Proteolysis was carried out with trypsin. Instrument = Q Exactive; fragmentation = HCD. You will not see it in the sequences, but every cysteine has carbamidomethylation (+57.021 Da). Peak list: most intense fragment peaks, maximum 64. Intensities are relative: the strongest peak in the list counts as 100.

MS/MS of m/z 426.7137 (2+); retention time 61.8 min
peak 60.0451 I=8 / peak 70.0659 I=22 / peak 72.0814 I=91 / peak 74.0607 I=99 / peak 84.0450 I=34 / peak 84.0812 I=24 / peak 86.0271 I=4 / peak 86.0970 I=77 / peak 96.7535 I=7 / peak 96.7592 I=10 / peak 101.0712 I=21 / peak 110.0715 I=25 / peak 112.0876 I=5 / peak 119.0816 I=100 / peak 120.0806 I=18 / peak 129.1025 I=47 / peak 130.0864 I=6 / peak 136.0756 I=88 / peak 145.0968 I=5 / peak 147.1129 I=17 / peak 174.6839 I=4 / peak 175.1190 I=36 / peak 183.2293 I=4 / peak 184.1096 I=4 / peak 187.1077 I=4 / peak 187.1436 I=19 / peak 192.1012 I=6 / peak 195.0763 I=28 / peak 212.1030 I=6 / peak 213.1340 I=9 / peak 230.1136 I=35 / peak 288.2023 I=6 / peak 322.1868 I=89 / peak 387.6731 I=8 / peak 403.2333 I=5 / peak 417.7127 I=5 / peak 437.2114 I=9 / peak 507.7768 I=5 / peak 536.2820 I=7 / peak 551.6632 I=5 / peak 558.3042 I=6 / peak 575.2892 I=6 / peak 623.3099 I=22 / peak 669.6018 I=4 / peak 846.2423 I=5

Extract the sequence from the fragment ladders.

Precursor record: m/z 426.7137 | charge 2+ | neutral mass 851.413 Da.

Start at 19.018 (water plus a proton) and follow the y series from the C-terminus:
y1 175.1190: +156.1012 = R
y2 322.1868: +147.0678 = F
y3 437.2114: +115.0246 = D
y4 536.2820: +99.0706 = V
y5 623.3099: +87.0279 = S
What remains between the final y ion and the whole peptide (MH+)? 229.11 = a gap that may be Q + T (this step gives no order)

Reading, N- to C-terminus: [229.11]SVDFR (unresolved stretches are given as masses).

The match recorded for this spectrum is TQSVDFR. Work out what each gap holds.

- TQ: calculated 229.106, observed 229.11
Peptide mass: 851.414 Da (calculated).

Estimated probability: 98%
Fragment annotation: 60.0451 -> imm S | 72.0814 -> imm V | 74.0607 -> a1 | 84.0450 -> imm Q-NH3 | 101.0712 -> imm Q | 112.0876 -> imm R-NH3 | 120.0806 -> imm F | 175.1190 -> y1 | 212.1030 -> b2-H2O | 230.1136 -> b2 | 322.1868 -> y2 | 417.7127 -> parent-H2O++ | 437.2114 -> y3 | 536.2820 -> y4 | 623.3099 -> y5